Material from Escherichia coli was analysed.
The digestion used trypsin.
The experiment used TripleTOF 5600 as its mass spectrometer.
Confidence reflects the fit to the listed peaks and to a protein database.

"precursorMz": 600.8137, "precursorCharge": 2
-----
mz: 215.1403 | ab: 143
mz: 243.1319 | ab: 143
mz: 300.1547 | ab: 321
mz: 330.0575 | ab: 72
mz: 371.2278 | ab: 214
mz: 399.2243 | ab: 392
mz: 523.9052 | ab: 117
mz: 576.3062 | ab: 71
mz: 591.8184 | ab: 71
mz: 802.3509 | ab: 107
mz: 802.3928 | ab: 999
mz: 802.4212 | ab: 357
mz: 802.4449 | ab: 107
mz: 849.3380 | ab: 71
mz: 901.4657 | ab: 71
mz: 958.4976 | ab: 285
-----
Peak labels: 576.3062 (y(5)), 802.3928 (y(7) +PE), 901.4657 (y(8) +V), 958.4976 (y(9) +G), 243.1319 (b(2) +IE), 300.1547 (b(3) +G), 399.2243 (b(4) +V), 215.1403 (a(2)), 371.2278 (a(4)), 591.8184 (parent-H2O++)
Peptide call: IEGVPESNISR (0.90)
Mods: none | Chemical formula: C50H85N15O19 | Theoretical neutral mass: 1199.6146 Da | Intensity explained: 77% | Source protein: Periplasmic oligopeptide-binding protein OppA (oppA, P23843) | Taxon: Escherichia coli | Neutral mass: 1199.613 Da